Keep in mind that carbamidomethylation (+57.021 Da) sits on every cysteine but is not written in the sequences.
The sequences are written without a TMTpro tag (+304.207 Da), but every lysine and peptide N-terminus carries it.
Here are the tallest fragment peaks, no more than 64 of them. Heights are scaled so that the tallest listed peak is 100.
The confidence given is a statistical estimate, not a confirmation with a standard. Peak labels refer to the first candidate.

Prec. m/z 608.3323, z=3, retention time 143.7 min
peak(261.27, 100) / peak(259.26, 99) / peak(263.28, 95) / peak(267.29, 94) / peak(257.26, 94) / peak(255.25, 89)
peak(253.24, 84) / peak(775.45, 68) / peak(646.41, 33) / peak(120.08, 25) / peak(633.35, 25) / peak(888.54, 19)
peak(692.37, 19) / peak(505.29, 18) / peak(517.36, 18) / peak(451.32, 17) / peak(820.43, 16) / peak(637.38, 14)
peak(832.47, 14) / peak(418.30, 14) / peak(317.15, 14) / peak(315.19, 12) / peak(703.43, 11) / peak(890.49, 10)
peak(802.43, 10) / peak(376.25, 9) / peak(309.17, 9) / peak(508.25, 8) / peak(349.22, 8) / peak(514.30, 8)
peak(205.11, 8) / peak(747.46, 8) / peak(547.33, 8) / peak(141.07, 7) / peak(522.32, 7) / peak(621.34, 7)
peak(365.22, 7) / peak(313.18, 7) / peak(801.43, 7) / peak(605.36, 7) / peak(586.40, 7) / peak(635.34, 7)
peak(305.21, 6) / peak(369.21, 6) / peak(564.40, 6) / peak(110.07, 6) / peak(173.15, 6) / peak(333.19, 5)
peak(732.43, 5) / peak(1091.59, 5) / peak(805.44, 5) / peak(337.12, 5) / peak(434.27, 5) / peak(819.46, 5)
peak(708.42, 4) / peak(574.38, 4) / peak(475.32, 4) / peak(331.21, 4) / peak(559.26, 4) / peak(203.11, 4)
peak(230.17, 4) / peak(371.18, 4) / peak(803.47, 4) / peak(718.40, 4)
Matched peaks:
- 508.25: y4
- 621.34: y5 +L
- 692.37: y6 +A
- 820.43: y7 +Q
- 1091.59: y10 +SAL
- 434.27: b1 +E
- 505.29: b2 +A
- 633.35: b3 +Q
- 732.43: b4 +V
- 819.46: b5 +S
- 890.49: b6 +A
- 801.43: b5-H2O
- 802.43: b5-NH3
- 605.36: a3
- 120.08: Imm-F
- 305.21: intact tag
Possible identities:
1. EAQVSALQALFGER - good
Modifications: only the fixed ones | Calculated monoisotopic mass: 1821.9910 Da | Precursor error: -8.7 ppm | Matched intensity: 14% | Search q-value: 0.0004 | Protein's organism: Cricetulus griseus | Residues the ladder does not order: F11-R14

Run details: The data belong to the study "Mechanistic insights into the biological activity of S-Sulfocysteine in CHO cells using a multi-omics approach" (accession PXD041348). The biological material was derived from Cricetulus griseus. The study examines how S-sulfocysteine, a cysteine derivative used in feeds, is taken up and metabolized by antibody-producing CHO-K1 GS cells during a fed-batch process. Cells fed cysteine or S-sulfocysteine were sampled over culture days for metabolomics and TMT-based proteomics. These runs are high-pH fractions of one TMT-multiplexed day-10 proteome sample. Sample details: run type: fraction series; strain: CHO-K1 GS; material: cells; extract: tryptic peptides, high pH reversed-phase fraction; fraction: fraction 3. Enzyme: trypsin. Instrument | timsTOF Pro.